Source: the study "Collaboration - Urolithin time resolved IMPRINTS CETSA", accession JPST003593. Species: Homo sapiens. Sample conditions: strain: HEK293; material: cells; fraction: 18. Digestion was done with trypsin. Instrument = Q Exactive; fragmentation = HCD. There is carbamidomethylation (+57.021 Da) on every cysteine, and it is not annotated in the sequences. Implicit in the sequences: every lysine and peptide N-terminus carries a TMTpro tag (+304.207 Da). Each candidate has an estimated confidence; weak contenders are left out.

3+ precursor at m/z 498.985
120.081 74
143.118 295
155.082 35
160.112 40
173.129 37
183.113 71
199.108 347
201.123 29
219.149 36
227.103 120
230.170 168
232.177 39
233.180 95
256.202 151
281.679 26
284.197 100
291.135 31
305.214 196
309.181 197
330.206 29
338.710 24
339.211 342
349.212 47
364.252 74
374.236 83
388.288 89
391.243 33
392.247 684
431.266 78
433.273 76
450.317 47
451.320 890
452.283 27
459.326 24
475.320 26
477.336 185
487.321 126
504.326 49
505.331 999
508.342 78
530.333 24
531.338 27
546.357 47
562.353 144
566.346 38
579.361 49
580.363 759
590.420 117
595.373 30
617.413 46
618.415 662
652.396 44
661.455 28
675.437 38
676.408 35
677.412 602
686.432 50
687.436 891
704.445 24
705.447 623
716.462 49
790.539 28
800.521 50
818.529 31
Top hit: SLLSLPEK - 0.99
Theoretical neutral mass: 1493.9314 Da | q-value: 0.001 | Organism: Homo sapiens | Order taken from the database: none
Fragment assignments: 505.331 (b2); 687.436 (b4-H2O); 451.320 (y1); 580.363 (y2); 392.247 (b1); 618.415 (b3); 705.447 (b4); 677.412 (y3); 199.108 (int(PE-CO)); 339.211 (y3²⁺); 305.214 (whole tag); 477.336 (a2); 562.353 (y2-H2O); 487.321 (b2-H2O); 227.103 (int(PE)); 590.420 (a3); 364.252 (a1); 183.113 (int(LS-H2O)); 800.521 (b5-H2O); 173.129 (int(LS-CO)); 818.529 (b5); 201.123 (int(LS)); 330.206 (y3-H2O²⁺); 790.539 (a5); 281.679 (y2-H2O²⁺)